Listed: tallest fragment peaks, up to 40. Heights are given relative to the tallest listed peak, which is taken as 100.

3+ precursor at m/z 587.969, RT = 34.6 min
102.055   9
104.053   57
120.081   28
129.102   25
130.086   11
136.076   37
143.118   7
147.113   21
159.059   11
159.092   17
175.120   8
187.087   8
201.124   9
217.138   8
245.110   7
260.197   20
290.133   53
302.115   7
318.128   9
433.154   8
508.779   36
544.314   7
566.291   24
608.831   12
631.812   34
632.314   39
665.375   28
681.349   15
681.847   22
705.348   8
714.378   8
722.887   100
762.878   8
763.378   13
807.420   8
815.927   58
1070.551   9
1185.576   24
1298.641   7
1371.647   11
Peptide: MWDLETDRVLNEIK
Match probability: 0.99
Close rivals: none close
Modified residues: none
Chemical formula: C77H124N20O25S
Theoretical neutral mass: 1760.8767 Da
Matched intensity: 55%
Taxon: Methanococcus maripaludis
Neutral mass: 1760.885 Da
Ions assigned: 147.113 y1, 260.197 y2, 544.314 y9 2+, 608.831 y10 2+, 665.375 y11 2+, 722.887 y12 2+, 815.927 y13 2+, 318.128 b2, 433.154 b3, 129.102 y1-H2O, 130.086 y1-NH3, 714.378 y12-NH3 2+, 807.420 y13-NH3 2+, 290.133 a2, 302.115 int(WD), 102.055 immonium E, 104.053 immonium M, 159.092 immonium W

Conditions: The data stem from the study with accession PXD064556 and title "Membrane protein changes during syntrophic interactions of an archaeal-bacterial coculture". Species in the dataset: Nitratidesulfovibrio vulgaris str. Hildenborough and Methanococcus maripaludis S2. The study examines how membrane proteins change when the methanogenic archaeon Methanococcus maripaludis grows in syntrophic coculture with the bacterium Desulfovibrio vulgaris. Monocultures of each partner and cocultures were grown anaerobically in CCMA medium to stationary phase, in 5 biological replicates each, and analysed by label-free proteomics. Sample details: treatment: monoculture; material: whole cells; medium: CCMA medium, anaerobic, 37 °C; time: stationary phase. The proteins were cleaved with trypsin. MS/MS on Orbitrap Exploris 480, fragmentation by HCD.